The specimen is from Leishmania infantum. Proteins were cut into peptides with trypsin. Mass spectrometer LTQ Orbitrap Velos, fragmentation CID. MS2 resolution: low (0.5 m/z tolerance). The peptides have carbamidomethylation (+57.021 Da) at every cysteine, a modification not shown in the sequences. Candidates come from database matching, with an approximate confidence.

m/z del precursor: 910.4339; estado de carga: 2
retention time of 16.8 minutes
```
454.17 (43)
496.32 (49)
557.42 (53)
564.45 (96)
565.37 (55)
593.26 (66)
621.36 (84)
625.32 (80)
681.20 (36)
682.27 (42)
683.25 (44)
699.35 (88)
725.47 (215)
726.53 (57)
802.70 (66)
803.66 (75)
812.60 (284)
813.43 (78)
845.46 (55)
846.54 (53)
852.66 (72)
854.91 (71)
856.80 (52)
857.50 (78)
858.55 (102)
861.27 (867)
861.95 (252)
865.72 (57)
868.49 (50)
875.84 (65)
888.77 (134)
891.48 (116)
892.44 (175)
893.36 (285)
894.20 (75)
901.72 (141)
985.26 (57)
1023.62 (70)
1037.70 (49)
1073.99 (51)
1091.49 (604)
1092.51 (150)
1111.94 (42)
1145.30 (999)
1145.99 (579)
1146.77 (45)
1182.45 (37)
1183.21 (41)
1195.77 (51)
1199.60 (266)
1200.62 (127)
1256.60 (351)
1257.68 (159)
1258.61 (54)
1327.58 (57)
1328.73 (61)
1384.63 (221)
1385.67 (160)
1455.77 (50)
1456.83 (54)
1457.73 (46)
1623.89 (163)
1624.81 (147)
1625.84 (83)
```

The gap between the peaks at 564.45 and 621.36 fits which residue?
It works out to 56.91, which fits glycine (G) (residue mass 57.02).

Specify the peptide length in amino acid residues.
Peptide length = 18 residues.

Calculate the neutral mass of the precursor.
From (m/z − 1.00728) × 2 we get 1818.853 Da.

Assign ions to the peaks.
496.32: y4, 564.45: b7, 621.36: b8, 625.32: y5, 812.60: y16++, 861.27: y17++, 868.49: y7, 901.72: p-H2O++, 1195.77: b13, 1199.60: y10, 1200.62: y10 isotope, 1256.60: y11, 1257.68: y11 isotope, 1327.58: y12, 1384.63: y13, 1385.67: y13 isotope, 1455.77: y14, 1456.83: y14 isotope, 1623.89: y16, 1624.81: y16 isotope

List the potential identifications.
VPPAAGAGPAYQDEYGTR (99%)

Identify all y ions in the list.
y4, y5, y7, y10, y11, y12, y13, y14, y16 and y17.

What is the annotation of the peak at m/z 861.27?
You are looking at y17++ at m/z 861.27, which corresponds to the last 17 residues (PPAAGAGPAYQDEYGTR), charge 2+.

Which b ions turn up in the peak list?
b7, b8 and b13.

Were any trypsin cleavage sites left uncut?
The peptide contains none.